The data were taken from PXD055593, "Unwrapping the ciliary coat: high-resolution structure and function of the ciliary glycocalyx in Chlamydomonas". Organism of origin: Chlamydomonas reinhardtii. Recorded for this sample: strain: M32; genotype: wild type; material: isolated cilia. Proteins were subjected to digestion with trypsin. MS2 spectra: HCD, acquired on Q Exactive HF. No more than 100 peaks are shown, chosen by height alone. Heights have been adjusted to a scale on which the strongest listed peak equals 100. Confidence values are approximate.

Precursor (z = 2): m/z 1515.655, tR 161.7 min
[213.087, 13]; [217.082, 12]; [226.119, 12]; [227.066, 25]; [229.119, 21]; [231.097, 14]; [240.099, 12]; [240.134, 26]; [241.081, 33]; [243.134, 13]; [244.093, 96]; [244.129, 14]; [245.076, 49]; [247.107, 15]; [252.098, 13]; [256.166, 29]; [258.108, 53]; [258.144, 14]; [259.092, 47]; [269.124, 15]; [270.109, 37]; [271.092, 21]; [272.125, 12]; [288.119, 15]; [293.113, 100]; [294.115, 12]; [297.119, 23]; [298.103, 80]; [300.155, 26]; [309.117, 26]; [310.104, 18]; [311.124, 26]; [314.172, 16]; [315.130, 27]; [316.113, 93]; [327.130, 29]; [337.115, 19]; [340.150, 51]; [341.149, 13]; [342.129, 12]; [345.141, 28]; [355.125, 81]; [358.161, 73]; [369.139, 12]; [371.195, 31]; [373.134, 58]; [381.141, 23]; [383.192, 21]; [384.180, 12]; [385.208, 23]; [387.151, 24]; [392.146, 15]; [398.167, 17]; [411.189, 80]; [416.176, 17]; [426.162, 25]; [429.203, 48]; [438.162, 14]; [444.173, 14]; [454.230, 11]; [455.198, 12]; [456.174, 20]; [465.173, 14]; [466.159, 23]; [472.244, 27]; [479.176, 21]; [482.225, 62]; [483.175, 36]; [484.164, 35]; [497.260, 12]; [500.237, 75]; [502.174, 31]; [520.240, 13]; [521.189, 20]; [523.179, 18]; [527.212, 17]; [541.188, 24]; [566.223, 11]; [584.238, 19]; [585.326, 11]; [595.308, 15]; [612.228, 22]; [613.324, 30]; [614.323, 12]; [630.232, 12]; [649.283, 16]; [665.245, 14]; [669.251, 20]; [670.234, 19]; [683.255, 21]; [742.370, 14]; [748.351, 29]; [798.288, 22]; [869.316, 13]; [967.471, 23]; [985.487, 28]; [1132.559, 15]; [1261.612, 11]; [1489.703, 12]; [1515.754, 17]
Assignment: EDLAALEKDFEEVGAESAEGAGEGEGEEY
Reliability: fairly confident
Also possible: none in contention
PTMs: none
Calculated mass: 3029.2785 Da
Matched intensity: 56%
Stretches of unproven order: E1-D2, K8-D9, E12-V13, G14-A21, G22-E23, G24-E27, E28-Y29
Annotated peaks:
311.124,y2
683.255,y6
869.316,y8
245.076,b2
358.161,b3
429.203,b4
500.237,b5
613.324,b6
742.370,b7
985.487,b9
1132.559,b10
1261.612,b11
1489.703,b13
293.113,y2-H2O
479.176,y4-H2O
665.245,y6-H2O
227.066,b2-H2O
340.150,b3-H2O
411.189,b4-H2O
482.225,b5-H2O
595.308,b6-H2O
967.471,b9-H2O
217.082,a2
472.244,a5
585.326,a6
240.099,int GAE-H2O
244.093,int GEG
256.166,int LAA
258.108,int GAE
270.109,int AES-H2O
288.119,int AES
298.103,int EGE-H2O
300.155,int DLA
314.172,int ALE
315.130,int EGAG
316.113,int EGE
345.141,int GAES
371.195,int DLAA
385.208,int AALE
392.146,int DFE
520.240,int EKDF
521.189,int DFEE
294.115,y2-H2O M+1
614.323,b6 M+1